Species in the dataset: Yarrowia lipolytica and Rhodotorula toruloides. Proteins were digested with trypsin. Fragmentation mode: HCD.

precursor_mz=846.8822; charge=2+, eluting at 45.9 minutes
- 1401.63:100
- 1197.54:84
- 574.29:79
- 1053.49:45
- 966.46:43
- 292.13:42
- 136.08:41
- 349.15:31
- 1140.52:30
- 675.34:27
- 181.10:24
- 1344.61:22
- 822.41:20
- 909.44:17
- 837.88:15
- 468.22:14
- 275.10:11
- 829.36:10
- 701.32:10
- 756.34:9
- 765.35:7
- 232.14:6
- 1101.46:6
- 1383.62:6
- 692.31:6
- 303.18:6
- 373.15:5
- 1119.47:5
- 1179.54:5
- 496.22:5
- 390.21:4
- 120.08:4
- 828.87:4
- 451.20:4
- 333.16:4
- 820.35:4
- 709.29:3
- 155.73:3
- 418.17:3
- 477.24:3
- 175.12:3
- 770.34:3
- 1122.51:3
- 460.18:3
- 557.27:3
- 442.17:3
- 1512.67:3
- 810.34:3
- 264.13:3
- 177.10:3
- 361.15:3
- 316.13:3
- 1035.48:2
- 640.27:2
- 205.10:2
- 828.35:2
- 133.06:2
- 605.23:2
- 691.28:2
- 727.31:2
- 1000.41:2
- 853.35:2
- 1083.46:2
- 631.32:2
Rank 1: YQGFGSSGSFTPSSAGR (0.99)
Elemental formula: C73H105N21O26
Calculated monoisotopic mass: 1691.7540 Da
Precursor error: -2.4 ppm
Explained intensity: 89%
Neutral mass: 1691.750 Da
Residues whose order the peaks leave open: none
Fragment ions:
* 120.08 = imm F
* 136.08 = imm Y
* 175.12 = y1
* 177.10 = GF-CO internal
* 205.10 = GF internal
* 232.14 = y2
* 264.13 = a2
* 275.10 = b2-NH3
* 292.13 = b2
* 303.18 = y3
* 333.16 = QGF internal
* 349.15 = b3
* 390.21 = y4
* 468.22 = a4
* 477.24 = y5
* 496.22 = b4
* 557.27 = y6-NH3
* 574.29 = y6
* 640.27 = b6
* 675.34 = y7
* 692.31 = y15-H2O^2
* 701.32 = y15^2
* 709.29 = b7-H2O
* 727.31 = b7
* 756.34 = y16-H2O^2
* 765.35 = y16^2
* 822.41 = y8
* 837.88 = precursor-H2O^2
* 853.35 = b9-H2O
* 909.44 = y9
* 966.46 = y10
* 1000.41 = b10-H2O
* 1035.48 = y11-H2O
* 1053.49 = y11
* 1101.46 = b11-H2O
* 1119.47 = b11
* 1122.51 = y12-H2O
* 1140.52 = y12
* 1179.54 = y13-H2O
* 1197.54 = y13
* 1344.61 = y14
* 1383.62 = y15-H2O
* 1401.63 = y15
* 1512.67 = y16-NH3